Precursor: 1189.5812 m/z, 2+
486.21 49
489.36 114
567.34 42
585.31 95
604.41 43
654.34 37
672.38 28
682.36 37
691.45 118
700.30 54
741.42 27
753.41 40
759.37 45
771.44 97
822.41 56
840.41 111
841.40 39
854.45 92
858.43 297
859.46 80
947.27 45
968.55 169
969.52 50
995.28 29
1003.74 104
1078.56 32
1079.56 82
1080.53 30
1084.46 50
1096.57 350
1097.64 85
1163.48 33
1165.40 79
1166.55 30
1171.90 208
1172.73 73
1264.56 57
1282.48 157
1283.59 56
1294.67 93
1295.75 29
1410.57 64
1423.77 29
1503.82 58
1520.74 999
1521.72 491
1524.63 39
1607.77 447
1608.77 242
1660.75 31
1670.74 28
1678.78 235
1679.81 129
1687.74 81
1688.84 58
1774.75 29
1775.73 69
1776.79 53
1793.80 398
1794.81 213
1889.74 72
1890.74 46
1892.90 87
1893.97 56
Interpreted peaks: 489.36 -> y4; 604.41 -> y5 +D; 691.45 -> y6 +S; 854.45 -> y7 +Y; 968.55 -> y8 +N; 1096.57 -> y9 +Q; 1294.67 -> y11 +VV; 1423.77 -> y12 +E; 1520.74 -> y13 +P; 1607.77 -> y14 +S; 1678.78 -> y15 +A; 1793.80 -> y16 +D; 1892.90 -> y17 +V; 1003.74 -> y18++ +L; 486.21 -> b5; 585.31 -> b6 +V; 700.30 -> b7 +D; 771.44 -> b8 +A; 858.43 -> b9 +S; 1084.46 -> b11 +PE; 1410.57 -> b14 +VVQ; 1524.63 -> b15 +N; 1687.74 -> b16 +Y; 1774.75 -> b17 +S; 1889.74 -> b18 +D; 1078.56 -> y9-H2O; 1079.56 -> y9-NH3; 1503.82 -> y13-NH3; 1660.75 -> y15-H2O; 1775.73 -> y16-H2O; 567.34 -> b6-H2O; 682.36 -> b7-H2O; 753.41 -> b8-H2O; 840.41 -> b9-H2O; 1264.56 -> b13-H2O; 1670.74 -> b16-NH3; 672.38 -> a7; 859.46 -> b9 M+1; 969.52 -> y8 M+1; 1080.53 -> y9-NH3 M+1; 1097.64 -> y9 M+1; 1295.75 -> y11 M+1; 1521.72 -> y13 M+1; 1608.77 -> y14 M+1; 1679.81 -> y15 M+1; 1688.84 -> b16 M+1; 1794.81 -> y16 M+1; 1890.74 -> b18 M+1; 1893.97 -> y17 M+1
Likeliest peptide: SGEVLVDASPEVVQNYSDSLNR
Match probability: 99%
Elemental formula: C100H160N28O39
Theoretical neutral mass: 2377.1397 Da
Explained intensity: 87%
Bond coverage: 14 of 21
Source protein: ATP synthase-coupling factor 6, mitochondrial (A0A8W8L2N3)
Precursor neutral mass: 2377.148 Da

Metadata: Sample from Magallana gigas. Sample conditions: material: gill mitochondria. Digestion of the proteins employed trypsin. The spectra were recorded with CID fragmentation. Expect fragment mass errors of up to 0.5 m/z.